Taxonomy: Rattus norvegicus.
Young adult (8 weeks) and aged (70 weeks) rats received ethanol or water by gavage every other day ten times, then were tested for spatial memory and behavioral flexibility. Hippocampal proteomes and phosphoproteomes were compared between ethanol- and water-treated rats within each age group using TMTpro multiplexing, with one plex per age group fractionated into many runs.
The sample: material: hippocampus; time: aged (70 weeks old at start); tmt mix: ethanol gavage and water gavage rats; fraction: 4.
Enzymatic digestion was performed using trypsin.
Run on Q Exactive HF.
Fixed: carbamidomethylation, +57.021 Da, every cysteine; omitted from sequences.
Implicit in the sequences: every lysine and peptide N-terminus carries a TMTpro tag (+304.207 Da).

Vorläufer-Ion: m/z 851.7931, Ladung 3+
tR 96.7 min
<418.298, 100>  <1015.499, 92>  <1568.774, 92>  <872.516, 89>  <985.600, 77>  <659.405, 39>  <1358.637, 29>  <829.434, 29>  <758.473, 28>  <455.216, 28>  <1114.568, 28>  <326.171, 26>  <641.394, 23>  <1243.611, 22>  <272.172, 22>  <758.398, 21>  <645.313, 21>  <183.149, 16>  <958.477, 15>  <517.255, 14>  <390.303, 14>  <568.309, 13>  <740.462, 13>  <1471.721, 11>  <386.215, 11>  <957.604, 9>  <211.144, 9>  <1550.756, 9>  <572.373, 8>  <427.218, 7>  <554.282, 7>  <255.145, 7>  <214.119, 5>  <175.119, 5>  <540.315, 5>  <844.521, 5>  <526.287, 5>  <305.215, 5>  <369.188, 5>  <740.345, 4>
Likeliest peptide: IPGSVNIPLDEVGEALQMNPR
Est. probability: 0.99
Elemental formula: C105[13C]7H186N28[15N]2O35S
Precursor error: -0.7 ppm
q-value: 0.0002
Taxon: Rattus norvegicus
Observed mass: 2552.357 Da
Ions assigned: 175.119 (y1+), 183.149 (internal IP-CO), 211.144 (internal IP), 214.119 (internal VN), 255.145 (y2-NH3+), 272.172 (y2+), 305.215 (intact tag), 326.171 (internal PLD), 369.188 (y3-NH3+), 386.215 (y3+), 390.303 (a1+), 418.298 (b1+), 455.216 (internal PLDE), 517.255 (y4+), 554.282 (internal PLDEV), 568.309 (internal PGSVNI), 572.373 (b3+), 641.394 (b4-H2O+), 645.313 (y5+), 659.405 (b4+), 740.462 (b5-H2O+), 758.398 (y6+), 758.473 (b5+), 829.434 (y7+), 844.521 (a6+), 872.516 (b6+), 957.604 (a7+), 958.477 (y8+), 985.600 (b7+), 1015.499 (y9+), 1114.568 (y10+), 1243.611 (y11+), 1358.637 (y12+), 1471.721 (y13+), 1550.756 (y14-H2O+), 1568.774 (y14+)